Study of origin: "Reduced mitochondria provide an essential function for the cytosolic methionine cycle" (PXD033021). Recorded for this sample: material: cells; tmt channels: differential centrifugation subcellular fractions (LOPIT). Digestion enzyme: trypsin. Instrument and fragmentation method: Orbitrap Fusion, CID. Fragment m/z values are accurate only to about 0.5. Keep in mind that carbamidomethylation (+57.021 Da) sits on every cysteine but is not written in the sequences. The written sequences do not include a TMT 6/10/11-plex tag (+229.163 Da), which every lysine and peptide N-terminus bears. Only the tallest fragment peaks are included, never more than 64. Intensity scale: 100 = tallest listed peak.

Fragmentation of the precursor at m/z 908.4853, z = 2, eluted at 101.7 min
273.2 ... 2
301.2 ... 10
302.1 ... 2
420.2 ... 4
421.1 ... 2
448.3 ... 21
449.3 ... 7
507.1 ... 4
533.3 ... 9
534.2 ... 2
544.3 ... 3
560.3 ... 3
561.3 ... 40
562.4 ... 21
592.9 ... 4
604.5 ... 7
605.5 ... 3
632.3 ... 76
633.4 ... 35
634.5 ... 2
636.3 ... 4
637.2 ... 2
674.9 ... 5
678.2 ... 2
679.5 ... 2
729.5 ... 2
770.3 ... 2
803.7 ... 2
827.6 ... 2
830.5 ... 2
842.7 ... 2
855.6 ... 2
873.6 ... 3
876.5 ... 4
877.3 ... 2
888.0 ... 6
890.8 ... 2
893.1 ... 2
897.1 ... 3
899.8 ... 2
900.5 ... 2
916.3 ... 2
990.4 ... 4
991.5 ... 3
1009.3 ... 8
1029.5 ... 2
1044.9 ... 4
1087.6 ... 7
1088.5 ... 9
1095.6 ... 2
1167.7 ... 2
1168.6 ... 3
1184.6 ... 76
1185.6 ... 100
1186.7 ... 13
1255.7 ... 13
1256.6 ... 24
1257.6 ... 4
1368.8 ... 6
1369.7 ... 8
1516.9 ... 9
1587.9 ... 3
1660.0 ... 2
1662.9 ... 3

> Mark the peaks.
636.3 → y5
990.4 → y8 +PQE
1087.6 → y9 +P
1184.6 → y10 +P
592.9 → y10²⁺
1255.7 → y11 +A
1368.8 → y12 +L
301.2 → b1 +A
448.3 → b2 +F
561.3 → b3 +L
632.3 → b4 +A
729.5 → b5 +P
876.5 → y7-NH3
273.2 → a1
420.2 → a2
533.3 → a3
604.5 → a4
449.3 → b2+i
633.4 → b4+i
637.2 → y5+i
877.3 → y7-NH3+i
991.5 → y8+i

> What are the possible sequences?
AFLAPPPQEEFQGR, confident, 99%

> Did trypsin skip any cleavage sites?
No.

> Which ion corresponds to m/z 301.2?
Ion b1 is the peak at m/z 301.2: the first residue (A), charge 1+.

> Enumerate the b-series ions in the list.
b1, b2, b3, b4 and b5.